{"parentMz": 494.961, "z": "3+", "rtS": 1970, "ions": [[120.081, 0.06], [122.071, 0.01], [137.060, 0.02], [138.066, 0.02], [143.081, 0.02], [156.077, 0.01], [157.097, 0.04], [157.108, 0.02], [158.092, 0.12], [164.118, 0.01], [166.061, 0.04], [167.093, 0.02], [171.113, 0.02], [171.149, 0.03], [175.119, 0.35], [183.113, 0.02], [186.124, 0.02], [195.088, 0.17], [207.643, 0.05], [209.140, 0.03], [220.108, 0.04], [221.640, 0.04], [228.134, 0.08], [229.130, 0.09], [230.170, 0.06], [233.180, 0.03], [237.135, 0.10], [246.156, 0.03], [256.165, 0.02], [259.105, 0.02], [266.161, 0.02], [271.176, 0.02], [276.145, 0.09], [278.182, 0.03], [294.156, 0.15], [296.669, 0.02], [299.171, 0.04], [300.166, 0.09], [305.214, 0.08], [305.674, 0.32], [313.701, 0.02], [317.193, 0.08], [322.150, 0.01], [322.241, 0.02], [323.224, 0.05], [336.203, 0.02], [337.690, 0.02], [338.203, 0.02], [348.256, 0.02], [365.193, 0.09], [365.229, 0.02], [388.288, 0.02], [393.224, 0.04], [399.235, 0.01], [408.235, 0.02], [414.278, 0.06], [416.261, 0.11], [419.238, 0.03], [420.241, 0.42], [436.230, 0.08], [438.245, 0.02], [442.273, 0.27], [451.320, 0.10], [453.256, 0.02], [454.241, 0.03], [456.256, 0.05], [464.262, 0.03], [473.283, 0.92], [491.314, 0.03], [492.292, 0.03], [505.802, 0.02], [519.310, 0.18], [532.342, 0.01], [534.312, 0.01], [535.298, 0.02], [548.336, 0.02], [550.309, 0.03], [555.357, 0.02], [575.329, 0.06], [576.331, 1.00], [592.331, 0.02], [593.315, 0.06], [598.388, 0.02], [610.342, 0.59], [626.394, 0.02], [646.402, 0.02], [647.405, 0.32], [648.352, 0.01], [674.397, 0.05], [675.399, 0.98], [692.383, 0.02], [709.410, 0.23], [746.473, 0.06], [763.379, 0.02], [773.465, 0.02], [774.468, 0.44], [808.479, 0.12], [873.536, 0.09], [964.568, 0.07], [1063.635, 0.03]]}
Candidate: (tmtpro)-DVGVVVHGVAAR [99%]
Modifications: a TMTpro tag on the N-terminus
Molecular formula: C59[13C]7H112N18[15N]2O18
Intensity explained: 80%
Cleavages seen: 11 of 11
Protein: Phospholipase D2 (Pld2, P70498)
Protein positions: 542-553
Precursor neutral mass: 1481.861 Da
Order taken from the database: none
Peak identities: 143.081 internal-AA | 157.097 internal-VG | 157.108 y1-H2O | 158.092 y1-NH3 | 167.093 internal-HG-CO | 171.113 internal-VA | 175.119 y1 | 195.088 internal-HG | 209.140 internal-VH-CO | 228.134 internal-GVA | 229.130 y2-NH3 | 237.135 internal-VH | 246.156 y2 | 256.165 internal-VGV | 294.156 internal-VHG | 299.171 internal-GVAA | 300.166 y3-NH3 | 305.214 tag ion | 305.674 y6^2+ | 317.193 y3 | 336.203 internal-VVH | 365.193 internal-HGVA | 393.224 internal-VVHG | 399.235 y4-NH3 | 416.261 y4 | 420.241 b1 | 456.256 y5-NH3 | 473.283 y5 | 491.314 a2 | 505.802 b7^2+ | 519.310 b2 | 534.312 b8^2+ | 548.336 a3 | 576.331 b3 | 593.315 y6-NH3 | 610.342 y6 | 647.405 a4 | 675.399 b4 | 692.383 y7-NH3 | 709.410 y7 | 746.473 a5 | 774.468 b5 | 808.479 y8 | 873.536 b6 | 964.568 y10 | 1063.635 y11

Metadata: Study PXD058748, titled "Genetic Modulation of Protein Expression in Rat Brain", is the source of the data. Taxon: Rattus norvegicus. The sample: material: whole brain. Digestion enzyme: trypsin. Fragment spectra were generated by HCD and measured on Orbitrap Fusion.